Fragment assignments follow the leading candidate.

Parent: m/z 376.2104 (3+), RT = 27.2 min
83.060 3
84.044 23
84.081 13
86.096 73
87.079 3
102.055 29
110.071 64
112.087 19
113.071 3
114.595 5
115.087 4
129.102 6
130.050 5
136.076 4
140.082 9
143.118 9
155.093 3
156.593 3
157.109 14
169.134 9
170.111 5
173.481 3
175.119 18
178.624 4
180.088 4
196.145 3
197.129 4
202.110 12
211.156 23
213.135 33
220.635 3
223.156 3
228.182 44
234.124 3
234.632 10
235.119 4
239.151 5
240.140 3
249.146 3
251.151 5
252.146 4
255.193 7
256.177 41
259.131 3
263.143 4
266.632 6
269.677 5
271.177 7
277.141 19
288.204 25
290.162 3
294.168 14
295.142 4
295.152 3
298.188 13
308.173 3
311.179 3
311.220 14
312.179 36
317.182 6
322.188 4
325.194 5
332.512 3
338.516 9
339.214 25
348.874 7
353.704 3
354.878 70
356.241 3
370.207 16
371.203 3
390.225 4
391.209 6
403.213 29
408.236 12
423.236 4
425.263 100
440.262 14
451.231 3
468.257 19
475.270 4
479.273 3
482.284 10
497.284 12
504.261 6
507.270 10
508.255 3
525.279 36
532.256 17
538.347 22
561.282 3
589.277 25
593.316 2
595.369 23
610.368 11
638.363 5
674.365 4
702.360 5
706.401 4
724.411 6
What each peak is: immonium E-H2O 84.044 | immonium L/I 86.096 | immonium E 102.055 | immonium H 110.071 | immonium R-NH3 112.087 | b3++ 202.110 | y3++ 213.135 | int(LH-CO) 223.156 | a2+ 228.182 | b2-NH3+ 239.151 | int(LH) 251.151 | b2+ 256.177 | b4++ 266.632 | y4++ 269.677 | y2-NH3+ 271.177 | y2+ 288.204 | int(HR) 294.168 | b5++ 295.142 | y5++ 298.188 | int(GLH) 308.173 | b3-CH4SO+ 339.214 | y6-H2O++ 353.704 | prec-CH4SO+++ 354.878 | prec-H2O+++ 370.207 | b3+ 403.213 | y3-NH3+ 408.236 | y3+ 425.263 | b4-CH4SO+ 468.257 | a4+ 504.261 | b5-CH4SO+ 525.279 | b4+ 532.256 | y4+ 538.347 | a5+ 561.282 | b5+ 589.277 | y5+ 595.369 | b6-CH4SO+ 638.363 | a6+ 674.365 | b6+ 702.360 | y6-H2O+ 706.401 | y6+ 724.411
Sequence: RVM(+15.99)EGLHRL - 99%
Precursor error: +1.5 ppm
Share of listed intensity explained: 68%
Protein match: UDP-glucose:glycoprotein glucosyltransferase 1 (UGGT1, Q9NYU2)
Residues: 419-427
Neutral mass: 1125.609 Da
Order not shown by the fragments: R1-V2, R8-L9

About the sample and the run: The analysed material came from Homo sapiens. Conditions of this sample: run type: fraction series; strain: SK-N-MC expressing HLA-A*02:01; material: cells; health: Ewing sarcoma; treatment: interferon gamma; dose: 100 IU/mL; time: 24 h; extract: HLA class I peptides (bb7.2 immunoprecipitation); fraction: 7. The experiment did not involve protease digestion of the sample. Setup: Orbitrap Fusion, HCD.